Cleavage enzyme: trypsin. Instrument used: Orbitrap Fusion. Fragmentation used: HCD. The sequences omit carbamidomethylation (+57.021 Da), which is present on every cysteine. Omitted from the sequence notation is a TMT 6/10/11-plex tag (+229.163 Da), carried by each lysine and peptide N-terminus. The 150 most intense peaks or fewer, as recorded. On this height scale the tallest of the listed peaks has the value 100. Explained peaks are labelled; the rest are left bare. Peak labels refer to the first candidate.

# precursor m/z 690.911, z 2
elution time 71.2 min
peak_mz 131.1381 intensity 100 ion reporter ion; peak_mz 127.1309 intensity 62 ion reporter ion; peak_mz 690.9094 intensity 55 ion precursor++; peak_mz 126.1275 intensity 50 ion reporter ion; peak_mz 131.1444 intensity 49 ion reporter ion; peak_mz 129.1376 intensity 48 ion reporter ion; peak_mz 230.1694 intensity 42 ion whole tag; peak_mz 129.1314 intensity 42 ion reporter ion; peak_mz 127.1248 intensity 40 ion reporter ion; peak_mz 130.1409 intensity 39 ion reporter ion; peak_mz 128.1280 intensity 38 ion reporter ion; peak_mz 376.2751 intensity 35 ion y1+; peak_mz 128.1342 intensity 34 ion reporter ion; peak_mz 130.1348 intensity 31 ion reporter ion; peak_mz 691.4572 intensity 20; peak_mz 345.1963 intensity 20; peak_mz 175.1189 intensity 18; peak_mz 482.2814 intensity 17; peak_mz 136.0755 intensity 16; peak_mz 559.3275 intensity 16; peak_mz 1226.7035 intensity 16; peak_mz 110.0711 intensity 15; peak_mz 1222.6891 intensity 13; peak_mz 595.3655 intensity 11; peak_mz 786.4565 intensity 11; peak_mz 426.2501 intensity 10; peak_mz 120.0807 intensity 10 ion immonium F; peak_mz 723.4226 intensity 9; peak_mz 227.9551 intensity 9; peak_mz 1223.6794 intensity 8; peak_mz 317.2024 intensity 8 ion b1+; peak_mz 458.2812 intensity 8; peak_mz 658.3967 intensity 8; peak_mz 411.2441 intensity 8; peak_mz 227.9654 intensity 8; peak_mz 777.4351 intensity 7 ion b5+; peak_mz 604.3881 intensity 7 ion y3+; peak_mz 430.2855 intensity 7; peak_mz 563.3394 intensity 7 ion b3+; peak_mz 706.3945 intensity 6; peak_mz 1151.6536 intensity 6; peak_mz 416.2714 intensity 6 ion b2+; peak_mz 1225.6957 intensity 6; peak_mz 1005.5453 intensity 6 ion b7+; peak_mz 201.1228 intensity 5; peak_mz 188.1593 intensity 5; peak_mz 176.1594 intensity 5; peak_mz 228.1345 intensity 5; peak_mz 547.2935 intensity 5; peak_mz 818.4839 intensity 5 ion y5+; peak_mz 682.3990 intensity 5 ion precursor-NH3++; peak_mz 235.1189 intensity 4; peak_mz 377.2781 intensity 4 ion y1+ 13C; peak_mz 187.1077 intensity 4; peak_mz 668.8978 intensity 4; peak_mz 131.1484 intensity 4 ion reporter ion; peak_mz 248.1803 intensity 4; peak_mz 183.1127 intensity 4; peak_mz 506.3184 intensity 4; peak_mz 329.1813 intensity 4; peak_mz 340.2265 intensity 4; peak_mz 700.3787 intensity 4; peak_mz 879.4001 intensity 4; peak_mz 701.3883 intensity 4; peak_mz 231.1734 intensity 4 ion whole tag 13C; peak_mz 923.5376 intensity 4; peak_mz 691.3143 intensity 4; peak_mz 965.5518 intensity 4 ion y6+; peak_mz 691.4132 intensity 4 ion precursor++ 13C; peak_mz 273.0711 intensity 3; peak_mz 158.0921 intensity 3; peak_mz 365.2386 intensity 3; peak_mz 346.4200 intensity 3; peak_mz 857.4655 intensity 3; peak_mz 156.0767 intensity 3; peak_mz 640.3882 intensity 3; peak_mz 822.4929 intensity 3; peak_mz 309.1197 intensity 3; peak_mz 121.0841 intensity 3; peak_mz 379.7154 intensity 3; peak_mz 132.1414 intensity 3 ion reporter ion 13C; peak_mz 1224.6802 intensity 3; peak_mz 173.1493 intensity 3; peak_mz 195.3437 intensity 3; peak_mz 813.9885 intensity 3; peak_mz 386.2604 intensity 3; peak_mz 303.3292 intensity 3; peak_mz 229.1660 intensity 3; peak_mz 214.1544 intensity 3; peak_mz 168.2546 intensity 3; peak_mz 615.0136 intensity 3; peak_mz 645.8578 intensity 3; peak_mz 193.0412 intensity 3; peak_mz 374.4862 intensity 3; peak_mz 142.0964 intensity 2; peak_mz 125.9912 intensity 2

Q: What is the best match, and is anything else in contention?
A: SVFVDLDK
How sure: 90%